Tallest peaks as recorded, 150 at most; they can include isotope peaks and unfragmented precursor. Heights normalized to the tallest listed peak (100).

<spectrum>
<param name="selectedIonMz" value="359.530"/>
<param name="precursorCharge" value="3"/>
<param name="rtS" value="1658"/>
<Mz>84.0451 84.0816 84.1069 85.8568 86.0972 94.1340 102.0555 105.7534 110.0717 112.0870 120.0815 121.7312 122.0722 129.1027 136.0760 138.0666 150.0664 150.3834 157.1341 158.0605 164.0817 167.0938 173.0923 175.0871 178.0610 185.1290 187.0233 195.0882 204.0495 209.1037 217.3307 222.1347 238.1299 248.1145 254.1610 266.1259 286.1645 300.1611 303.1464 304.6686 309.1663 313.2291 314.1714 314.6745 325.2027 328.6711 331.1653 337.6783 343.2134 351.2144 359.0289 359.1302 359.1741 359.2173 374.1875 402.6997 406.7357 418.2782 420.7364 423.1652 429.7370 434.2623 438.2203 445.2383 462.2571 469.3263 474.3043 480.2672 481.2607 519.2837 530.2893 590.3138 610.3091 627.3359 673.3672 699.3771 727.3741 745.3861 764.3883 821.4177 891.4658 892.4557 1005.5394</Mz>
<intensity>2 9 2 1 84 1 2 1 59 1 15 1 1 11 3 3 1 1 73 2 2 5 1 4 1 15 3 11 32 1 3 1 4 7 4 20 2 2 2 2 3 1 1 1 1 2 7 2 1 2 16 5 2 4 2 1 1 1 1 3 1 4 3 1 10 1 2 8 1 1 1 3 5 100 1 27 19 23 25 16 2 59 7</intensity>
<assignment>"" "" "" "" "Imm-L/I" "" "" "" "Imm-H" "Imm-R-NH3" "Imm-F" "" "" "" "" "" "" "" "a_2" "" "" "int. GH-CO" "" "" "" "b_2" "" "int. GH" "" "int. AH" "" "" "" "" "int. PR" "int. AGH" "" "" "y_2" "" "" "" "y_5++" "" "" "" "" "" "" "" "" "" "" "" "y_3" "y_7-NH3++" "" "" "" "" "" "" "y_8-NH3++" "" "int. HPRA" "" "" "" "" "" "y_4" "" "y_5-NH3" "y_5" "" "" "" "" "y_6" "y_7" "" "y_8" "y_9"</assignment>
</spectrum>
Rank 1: ALAGHPRAHF (firm)
Mods: none; Theoretical neutral mass: 1075.5675 Da; Matched intensity: 68%; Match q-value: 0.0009; Protein match: Platelet-activating factor acetylhydrolase IB subunit alpha1 (PAFAH1B3, Q15102); Residues the ladder does not order: H9-F10

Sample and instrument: In terms of species, the sample is from Homo sapiens. Conditions of this sample: extract: MHC class I immunoprecipitated peptides. The peptides were not produced by a protease digestion step. Mass spectrometer used: orbitrap.